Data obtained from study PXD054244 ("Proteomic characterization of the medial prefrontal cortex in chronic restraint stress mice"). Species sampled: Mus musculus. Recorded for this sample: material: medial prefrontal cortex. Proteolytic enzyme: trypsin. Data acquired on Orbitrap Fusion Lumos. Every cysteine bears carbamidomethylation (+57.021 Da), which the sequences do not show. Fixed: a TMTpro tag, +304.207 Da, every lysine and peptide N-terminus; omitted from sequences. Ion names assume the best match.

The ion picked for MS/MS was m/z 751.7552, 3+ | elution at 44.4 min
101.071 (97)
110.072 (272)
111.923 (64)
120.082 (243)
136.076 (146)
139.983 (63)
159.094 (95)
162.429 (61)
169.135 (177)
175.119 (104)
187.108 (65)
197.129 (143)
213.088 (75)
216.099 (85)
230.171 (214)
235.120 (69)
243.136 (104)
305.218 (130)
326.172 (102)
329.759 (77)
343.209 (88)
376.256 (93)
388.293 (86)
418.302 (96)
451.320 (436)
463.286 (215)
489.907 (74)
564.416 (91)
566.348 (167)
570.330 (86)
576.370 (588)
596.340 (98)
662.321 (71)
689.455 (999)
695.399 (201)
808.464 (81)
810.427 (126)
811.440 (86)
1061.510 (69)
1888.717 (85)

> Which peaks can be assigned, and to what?
y1+ 451.320; y2+ 566.348; y3+ 695.399; y4+ 808.464; b1+ 376.256; b2+ 463.286; b3+ 576.370; b4+ 689.455; internal PV-CO 169.135; internal PV 197.129; internal SQ 216.099; internal LE 243.136; internal PVE 326.172; immonium Q 101.071; tag ion 305.218

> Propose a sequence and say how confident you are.
ASLLPVETSQDLEDK - 0.99

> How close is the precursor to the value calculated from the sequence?
Computed m/z 751.7538, giving +1.8 ppm error.

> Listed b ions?
b1, b2, b3 and b4.

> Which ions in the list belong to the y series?
y1, y2, y3 and y4.

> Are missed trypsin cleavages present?
Count: 0.